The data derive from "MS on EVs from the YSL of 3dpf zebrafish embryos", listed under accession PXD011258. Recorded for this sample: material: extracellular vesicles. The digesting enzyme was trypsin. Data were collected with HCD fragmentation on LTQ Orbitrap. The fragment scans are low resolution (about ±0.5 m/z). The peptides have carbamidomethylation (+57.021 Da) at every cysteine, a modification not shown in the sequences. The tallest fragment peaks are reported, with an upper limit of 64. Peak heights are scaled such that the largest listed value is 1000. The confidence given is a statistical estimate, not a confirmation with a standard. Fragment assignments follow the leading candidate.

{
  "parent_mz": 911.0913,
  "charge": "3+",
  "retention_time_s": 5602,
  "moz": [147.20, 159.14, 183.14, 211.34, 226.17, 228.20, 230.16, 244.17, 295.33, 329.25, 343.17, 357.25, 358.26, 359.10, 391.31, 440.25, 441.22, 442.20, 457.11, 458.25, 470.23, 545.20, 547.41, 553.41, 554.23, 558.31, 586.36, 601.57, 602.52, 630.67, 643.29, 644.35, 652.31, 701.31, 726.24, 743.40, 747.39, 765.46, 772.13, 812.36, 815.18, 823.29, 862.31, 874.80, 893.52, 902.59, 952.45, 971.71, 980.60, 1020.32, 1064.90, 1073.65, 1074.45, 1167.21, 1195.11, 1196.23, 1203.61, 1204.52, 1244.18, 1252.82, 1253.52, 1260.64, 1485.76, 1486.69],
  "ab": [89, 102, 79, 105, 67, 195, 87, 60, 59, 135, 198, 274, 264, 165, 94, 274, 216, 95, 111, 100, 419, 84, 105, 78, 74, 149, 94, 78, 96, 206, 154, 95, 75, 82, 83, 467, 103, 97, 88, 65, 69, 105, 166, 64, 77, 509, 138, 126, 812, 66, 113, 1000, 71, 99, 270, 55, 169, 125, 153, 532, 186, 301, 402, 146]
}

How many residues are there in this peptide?
24 residues long.

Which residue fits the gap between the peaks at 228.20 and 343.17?
Measured gap 114.97 versus residue mass 115.03: a match to aspartate (D).

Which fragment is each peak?
- y1, 147.20
- y3, 391.31
- y4, 547.41
- y6, 747.39
- y10, 1203.61
- y10 2+, 602.52
- y11, 1260.64
- y13, 1485.76
- y13 2+, 743.40
- y14 2+, 823.29
- y16 2+, 902.59
- y17 2+, 952.45
- y18 2+, 980.60
- y19 2+, 1073.65
- y21 2+, 1195.11
- y22 2+, 1252.82
- b2, 228.20
- b3, 343.17
- b5, 586.36
- y16-H2O 2+, 893.52
- y18-H2O 2+, 971.71
- b7-NH3, 812.36
- a5, 558.31
- imm(W), 159.14
- y10 13C, 1204.52
- y13 13C, 1486.69

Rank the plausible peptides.
VQDGWWGVGTCPQGPEDDSIRPFK, high

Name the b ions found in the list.
b2, b3 and b5.

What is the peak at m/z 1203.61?
At m/z 1203.61: y10, corresponding to the last 10 residues (PEDDSIRPFK), charge 1+.

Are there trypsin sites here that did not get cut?
No site was missed.